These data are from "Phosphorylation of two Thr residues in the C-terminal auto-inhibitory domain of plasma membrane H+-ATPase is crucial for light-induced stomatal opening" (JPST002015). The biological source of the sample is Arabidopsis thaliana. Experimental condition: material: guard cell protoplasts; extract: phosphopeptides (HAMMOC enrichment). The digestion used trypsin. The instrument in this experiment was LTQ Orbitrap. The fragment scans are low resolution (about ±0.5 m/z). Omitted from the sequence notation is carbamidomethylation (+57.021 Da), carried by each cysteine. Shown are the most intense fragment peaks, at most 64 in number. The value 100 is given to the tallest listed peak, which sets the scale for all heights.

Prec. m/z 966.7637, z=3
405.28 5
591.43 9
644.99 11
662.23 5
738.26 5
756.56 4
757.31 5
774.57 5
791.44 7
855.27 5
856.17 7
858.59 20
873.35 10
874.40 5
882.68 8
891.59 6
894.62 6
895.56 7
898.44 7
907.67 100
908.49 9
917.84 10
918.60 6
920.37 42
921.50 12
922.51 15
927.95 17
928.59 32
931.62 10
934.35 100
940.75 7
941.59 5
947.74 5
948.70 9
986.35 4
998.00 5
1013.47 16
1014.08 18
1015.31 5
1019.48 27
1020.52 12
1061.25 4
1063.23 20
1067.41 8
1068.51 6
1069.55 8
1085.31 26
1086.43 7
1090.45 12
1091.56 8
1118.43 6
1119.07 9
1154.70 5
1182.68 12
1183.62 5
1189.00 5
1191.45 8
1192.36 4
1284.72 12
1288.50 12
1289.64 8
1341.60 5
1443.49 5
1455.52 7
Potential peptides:
* TDDGQEQVLVKDDS(+79.97)PTAVEEASVEEK - 0.98
Modifications: phosphorylation on S14 | Elemental formula: C116H189N30O54P | Monoisotopic mass: 2897.2703 Da | Explained intensity: 70% | Bonds covered: 14 of 25 | Measured neutral mass: 2897.269 Da
Peak labels: y3 405.28 | y5 591.43 | y6 662.23 | y7 791.44 | y8 920.37 | y9 1019.48 | y10 1090.45 | y12 1288.50 | y12^2+ 644.99 | y13 1455.52 | y16^2+ 907.67 | y18^2+ 1013.47 | y19^2+ 1063.23 | y24^2+ 1341.60 | b8 873.35 | b9 986.35 | b10 1085.31 | b13 1443.49 | b20^2+ 1119.07 | y16-H3PO4^2+ 858.59 | y16-H2O^2+ 898.44 | y21-H2O^2+ 1182.68 | b8-H2O 855.27 | b10-H2O 1067.41 | b17-H3PO4^2+ 891.59 | b17-H2O^2+ 931.62 | b22-H2O^2+ 1189.00 | y11 or y21^2+ 1191.45 | prec-H3PO4^3+ 934.35 | b8 13C 874.40 | y8 13C 921.50 | y9 13C 1020.52 | b10 13C 1086.43 | y10 13C 1091.56 | y12 13C 1289.64